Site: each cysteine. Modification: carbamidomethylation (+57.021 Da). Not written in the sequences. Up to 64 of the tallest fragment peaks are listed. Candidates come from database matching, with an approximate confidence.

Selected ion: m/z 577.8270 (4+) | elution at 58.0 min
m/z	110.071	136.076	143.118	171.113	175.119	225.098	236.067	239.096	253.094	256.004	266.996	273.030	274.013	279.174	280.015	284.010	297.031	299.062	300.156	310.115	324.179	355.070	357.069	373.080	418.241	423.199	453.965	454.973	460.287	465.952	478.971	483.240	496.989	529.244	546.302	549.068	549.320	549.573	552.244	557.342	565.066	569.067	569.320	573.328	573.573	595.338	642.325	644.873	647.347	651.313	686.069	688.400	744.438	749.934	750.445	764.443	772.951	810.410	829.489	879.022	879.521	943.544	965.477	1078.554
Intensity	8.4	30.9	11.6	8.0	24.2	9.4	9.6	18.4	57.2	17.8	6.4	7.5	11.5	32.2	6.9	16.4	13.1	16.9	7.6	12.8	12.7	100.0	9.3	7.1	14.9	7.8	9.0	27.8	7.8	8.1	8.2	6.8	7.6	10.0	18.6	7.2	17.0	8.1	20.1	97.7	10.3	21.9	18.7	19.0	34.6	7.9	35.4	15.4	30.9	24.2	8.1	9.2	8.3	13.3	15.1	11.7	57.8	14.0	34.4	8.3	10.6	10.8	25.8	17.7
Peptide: DHGLEVLGLVRVPLYTQKDR, 0.99
Modifications: none
Molecular formula: C103H170N30O30
Theoretical neutral mass: 2307.2699 Da
Intensity explained: 49%
Source protein: Tudor-interacting repair regulator protein (NUDT16L1, Q9BRJ7)
Residues: 134-153
Taxon: Homo sapiens
Neutral mass: 2307.279 Da
Stretches of unproven order: L9-R11, P13-L14, K18-D19
Fragment annotation:
110.071	imm(H)
136.076	imm(Y)
143.118	int(GL-28)
171.113	int(GL)
175.119	y1
225.098	a2
253.094	b2
300.156	int(GLE)
310.115	b3
324.179	y5^2+
418.241	y3
423.199	b4
546.302	y4
549.068	y19^4+
549.320	y19^4+ M+1
549.573	y19^4+ M+2
552.244	b5
573.328	prec-18^4+
573.573	prec-17^4+
595.338	b11^2+
644.873	b12^2+
647.347	y5
651.313	b6
686.069	y18^3+
744.438	y12^2+
749.934	b14^2+
764.443	y13-17^2+
772.951	y13^2+
810.410	y6
829.489	y14^2+
879.022	y15^2+
879.521	y15^2+ M+1
943.544	y16^2+

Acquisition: Derived from Homo sapiens. The digesting enzyme was trypsin. The spectra were recorded with HCD fragmentation.